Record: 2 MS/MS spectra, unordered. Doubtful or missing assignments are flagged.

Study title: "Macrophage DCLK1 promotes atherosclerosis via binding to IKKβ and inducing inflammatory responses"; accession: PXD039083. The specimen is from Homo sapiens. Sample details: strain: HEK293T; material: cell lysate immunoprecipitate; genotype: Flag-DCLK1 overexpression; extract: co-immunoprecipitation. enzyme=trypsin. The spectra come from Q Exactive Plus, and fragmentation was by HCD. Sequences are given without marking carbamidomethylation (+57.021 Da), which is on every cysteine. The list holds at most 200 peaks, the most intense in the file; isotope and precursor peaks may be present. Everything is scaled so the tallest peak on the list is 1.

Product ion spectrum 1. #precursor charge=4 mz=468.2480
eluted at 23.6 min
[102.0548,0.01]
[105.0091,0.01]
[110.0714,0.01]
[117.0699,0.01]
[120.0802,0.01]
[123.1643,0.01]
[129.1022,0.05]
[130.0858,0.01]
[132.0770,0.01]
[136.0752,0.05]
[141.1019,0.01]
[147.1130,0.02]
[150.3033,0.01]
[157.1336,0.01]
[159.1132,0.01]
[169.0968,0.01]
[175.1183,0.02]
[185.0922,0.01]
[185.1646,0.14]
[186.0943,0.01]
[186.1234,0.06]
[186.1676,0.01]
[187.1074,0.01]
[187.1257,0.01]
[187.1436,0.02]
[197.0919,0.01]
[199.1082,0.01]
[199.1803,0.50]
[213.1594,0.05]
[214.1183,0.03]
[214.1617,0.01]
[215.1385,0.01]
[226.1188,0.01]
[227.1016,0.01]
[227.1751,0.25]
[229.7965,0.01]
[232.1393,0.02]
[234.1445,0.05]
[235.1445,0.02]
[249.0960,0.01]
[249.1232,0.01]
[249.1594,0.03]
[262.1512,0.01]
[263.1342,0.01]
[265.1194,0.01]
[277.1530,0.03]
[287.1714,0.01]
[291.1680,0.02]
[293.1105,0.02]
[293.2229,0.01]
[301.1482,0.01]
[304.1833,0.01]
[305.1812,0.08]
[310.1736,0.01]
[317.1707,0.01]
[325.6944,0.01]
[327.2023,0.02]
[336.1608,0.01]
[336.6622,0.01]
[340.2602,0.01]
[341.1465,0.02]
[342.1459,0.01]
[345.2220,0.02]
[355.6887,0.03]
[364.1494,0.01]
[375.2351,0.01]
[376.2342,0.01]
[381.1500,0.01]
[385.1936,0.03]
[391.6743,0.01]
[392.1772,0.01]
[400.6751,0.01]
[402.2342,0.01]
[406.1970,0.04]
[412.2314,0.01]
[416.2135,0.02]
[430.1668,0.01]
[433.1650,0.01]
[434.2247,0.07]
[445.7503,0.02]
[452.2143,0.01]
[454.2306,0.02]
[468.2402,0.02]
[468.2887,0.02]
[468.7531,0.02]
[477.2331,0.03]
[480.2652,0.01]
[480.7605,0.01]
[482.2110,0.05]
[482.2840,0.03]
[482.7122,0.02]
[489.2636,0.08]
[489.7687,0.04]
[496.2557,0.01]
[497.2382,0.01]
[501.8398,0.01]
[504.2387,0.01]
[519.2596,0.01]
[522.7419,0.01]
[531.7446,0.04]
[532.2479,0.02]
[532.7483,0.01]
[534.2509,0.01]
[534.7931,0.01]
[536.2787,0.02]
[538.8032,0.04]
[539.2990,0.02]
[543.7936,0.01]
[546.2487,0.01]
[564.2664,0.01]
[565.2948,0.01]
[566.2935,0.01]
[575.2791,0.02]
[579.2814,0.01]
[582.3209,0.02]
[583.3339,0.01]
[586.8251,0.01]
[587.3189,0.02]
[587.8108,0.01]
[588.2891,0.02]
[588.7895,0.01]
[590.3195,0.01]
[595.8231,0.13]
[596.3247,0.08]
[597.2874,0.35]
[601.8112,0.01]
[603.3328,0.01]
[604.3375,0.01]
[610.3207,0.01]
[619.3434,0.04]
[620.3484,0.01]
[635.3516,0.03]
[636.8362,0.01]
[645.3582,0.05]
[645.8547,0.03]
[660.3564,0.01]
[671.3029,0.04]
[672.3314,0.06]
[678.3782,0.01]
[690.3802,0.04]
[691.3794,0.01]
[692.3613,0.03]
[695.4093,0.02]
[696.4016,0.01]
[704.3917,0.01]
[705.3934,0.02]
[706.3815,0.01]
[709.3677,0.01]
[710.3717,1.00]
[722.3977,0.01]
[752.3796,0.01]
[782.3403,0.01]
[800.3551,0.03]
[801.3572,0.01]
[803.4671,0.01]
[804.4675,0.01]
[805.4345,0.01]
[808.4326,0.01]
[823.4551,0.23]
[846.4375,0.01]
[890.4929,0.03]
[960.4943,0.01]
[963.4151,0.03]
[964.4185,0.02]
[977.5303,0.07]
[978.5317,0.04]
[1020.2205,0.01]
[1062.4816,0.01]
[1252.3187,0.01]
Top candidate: IKPENLLVYEHQDGSK (90%)
Modifications: none
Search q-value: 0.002
Observed mass: 1868.963 Da
Marked peaks: y1-H2O at 129.1022, y2 at 234.1445, y8++ at 482.2110, immonium Y at 136.0752, y6 at 671.3029, y9++ at 531.7446, y4 at 406.1970, y7 at 800.3551, y8 at 963.4151, b6 at 695.4093, y1 at 147.1130, y3 at 291.1680, y8++ 13C at 482.7122, y9++ 13C at 532.2479, b5 at 582.3209, y8 13C at 964.4185, y10++ at 588.2891, b5-NH3 at 565.2948, y7-H2O++ at 391.6743, y5 at 534.2509, y7 13C at 801.3572, b11-NH3++ at 660.3564, y9++ 13C2 at 532.7483, y6++ at 336.1608, y1-NH3 at 130.0858, b6-NH3 at 678.3782, b5-NH3 13C at 566.2935, y10-H2O++ at 579.2814, y7-H2O at 782.3403, y10++ 13C at 588.7895, y7++ at 400.6751, y9 at 1062.4816, y7-H2O++ 13C at 392.1772, y9-H2O++ at 522.7419, y6++ 13C at 336.6622, immonium H at 110.0714, immonium E at 102.0548

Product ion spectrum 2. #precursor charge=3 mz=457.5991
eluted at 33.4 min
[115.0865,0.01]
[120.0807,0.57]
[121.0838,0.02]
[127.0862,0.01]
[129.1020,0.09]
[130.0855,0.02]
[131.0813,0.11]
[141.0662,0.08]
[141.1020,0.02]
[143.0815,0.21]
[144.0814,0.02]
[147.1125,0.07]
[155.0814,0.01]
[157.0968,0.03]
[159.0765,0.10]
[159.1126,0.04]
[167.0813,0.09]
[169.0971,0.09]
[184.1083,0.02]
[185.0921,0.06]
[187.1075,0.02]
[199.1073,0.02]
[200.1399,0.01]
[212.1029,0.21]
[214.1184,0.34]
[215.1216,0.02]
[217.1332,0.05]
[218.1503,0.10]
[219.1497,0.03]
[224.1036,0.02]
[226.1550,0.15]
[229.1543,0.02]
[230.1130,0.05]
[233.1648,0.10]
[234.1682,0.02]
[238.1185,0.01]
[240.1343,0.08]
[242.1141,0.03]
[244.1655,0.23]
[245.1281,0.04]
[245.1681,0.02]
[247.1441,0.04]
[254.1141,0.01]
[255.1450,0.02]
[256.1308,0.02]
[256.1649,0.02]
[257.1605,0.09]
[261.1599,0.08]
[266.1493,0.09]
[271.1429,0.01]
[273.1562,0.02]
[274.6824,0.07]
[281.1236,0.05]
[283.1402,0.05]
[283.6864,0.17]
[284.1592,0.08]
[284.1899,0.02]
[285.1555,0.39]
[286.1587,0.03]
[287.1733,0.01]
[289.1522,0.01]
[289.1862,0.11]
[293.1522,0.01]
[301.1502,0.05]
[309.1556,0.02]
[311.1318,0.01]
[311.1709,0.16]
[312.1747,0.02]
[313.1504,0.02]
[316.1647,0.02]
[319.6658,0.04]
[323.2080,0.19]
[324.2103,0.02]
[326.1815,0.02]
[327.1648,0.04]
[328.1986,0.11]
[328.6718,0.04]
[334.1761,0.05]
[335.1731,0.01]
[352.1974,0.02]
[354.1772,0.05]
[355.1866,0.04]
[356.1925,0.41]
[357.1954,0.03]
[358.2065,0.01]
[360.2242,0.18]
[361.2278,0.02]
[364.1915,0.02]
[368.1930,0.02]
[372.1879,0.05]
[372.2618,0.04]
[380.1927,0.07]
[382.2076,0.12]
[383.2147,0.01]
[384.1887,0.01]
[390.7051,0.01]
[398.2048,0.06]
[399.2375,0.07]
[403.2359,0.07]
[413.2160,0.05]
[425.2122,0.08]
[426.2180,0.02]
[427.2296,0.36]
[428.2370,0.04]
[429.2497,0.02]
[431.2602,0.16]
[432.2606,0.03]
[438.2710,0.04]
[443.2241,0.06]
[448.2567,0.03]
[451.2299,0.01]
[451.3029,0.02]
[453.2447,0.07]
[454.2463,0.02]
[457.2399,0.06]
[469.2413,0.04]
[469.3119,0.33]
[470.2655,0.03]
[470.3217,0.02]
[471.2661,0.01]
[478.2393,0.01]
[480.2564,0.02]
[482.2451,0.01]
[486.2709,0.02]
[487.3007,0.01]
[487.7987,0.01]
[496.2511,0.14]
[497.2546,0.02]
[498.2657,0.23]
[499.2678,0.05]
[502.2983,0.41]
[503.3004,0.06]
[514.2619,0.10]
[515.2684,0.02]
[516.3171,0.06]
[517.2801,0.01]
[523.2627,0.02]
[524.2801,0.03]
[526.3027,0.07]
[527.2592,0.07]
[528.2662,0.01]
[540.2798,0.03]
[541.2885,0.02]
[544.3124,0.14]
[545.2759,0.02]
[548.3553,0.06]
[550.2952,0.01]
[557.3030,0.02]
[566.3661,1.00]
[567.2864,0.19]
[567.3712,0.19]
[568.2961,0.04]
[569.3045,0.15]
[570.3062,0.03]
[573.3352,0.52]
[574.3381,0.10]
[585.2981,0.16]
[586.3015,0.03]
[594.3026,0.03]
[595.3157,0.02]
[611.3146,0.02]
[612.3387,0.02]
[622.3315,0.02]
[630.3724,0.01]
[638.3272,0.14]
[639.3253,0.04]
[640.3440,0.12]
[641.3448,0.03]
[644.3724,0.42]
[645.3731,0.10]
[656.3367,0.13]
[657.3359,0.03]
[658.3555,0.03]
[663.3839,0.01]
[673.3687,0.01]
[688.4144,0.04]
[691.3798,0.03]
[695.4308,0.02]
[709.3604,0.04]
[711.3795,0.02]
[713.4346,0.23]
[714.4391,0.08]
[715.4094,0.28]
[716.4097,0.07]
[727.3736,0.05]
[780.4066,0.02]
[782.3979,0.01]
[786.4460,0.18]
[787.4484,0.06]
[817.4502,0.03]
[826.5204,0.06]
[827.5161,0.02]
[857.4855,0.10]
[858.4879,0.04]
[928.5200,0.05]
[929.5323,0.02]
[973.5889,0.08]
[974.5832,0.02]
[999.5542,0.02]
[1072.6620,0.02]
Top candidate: GGPSVFIFPPKPK (50%) or GGPSVFLFPPKPK (50%)
Observed mass: 1369.775 Da
Marked peaks under the best match: y5 at 566.3661, immonium F at 120.0807, y4 at 469.3119, y2 at 244.1655, y6 at 713.4346, b3 at 212.1029, y5 13C at 567.3712, internal PPK at 323.2080, y5++ at 283.6864, y2-H2O at 226.1550, internal PSVFI at 544.3124, b7-H2O at 640.3440, internal PSV-H2O at 266.1493, y1-H2O at 129.1020, internal PSV at 284.1592, y8 at 973.5889, y6 13C at 714.4391, b5-H2O at 380.1927, y1 at 147.1125, b6-H2O at 527.2592, y7 at 826.5204, b5 at 398.2048, internal SVF at 334.1761, b4-H2O at 281.1236, y3 at 372.2618, b7-H2O 13C at 641.3448, b7 at 658.3555, internal GPS at 242.1141, internal PSVFIF at 691.3798, b6 at 545.2759, immonium F 13C at 121.0838, internal PPK 13C at 324.2103, internal GPS-H2O at 224.1036, internal SVF-H2O at 316.1647, y1-NH3 at 130.0855, y5++ 13C at 284.1899, y4-H2O at 451.3029, y2 13C at 245.1681, a3 at 184.1083, y9 at 1072.6620, b6-H2O 13C at 528.2662, a6 at 517.2801, y8++ at 487.3007, y8++ 13C at 487.7987